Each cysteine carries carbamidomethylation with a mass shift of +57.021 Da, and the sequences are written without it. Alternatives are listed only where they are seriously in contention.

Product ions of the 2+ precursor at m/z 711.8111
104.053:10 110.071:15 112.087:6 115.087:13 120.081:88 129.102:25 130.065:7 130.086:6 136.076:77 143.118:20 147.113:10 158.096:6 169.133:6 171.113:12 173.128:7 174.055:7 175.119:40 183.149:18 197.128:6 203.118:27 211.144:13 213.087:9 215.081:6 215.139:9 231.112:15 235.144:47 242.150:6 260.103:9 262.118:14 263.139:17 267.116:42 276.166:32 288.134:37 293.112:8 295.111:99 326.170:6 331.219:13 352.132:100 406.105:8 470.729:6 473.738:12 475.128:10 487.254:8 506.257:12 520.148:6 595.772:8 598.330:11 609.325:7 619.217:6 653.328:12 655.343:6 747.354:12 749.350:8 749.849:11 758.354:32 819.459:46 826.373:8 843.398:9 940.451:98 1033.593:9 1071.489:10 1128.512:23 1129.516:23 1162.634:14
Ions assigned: 175.119 -> y1 +R, 276.166 -> y2 +T, 506.257 -> y4 +TE, 653.328 -> y5 +F, 843.398 -> y6 +W[+3.9949], 940.451 -> y7 +P, 470.729 -> y7^2, 1071.489 -> y8 +M, 1128.512 -> y9 +G, 295.111 -> b2 +M[+15.9949]F, 352.132 -> b3 +G, 826.373 -> y6-NH3, 231.112 -> b2-CH4SO, 288.134 -> b3-CH4SO, 267.116 -> a2, 104.053 -> imm(M), 112.087 -> imm(R-NH3), 120.081 -> imm(F), 1129.516 -> y9 iso1
Top candidate: M[+15.9949]FGMPW[+3.9949]FTETR
Chance of being right: 90%
Next best: none close
Error: -2.2 ppm
Explained intensity: 51%
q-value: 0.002
Residues whose order the peaks leave open: M1-F2, T8-E9

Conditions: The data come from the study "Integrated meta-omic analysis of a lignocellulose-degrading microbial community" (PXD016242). Sample conditions: organism: SEM1b microbial consortium (Ruminiclostridium thermocellum, Coprothermobacter proteolyticus, Methanothermobacter thermautotrophicus and others); material: cells from culture; medium: spruce cellulose medium; time: 13 h. Digestion of the proteins employed trypsin. These are HCD spectra acquired on Q Exactive.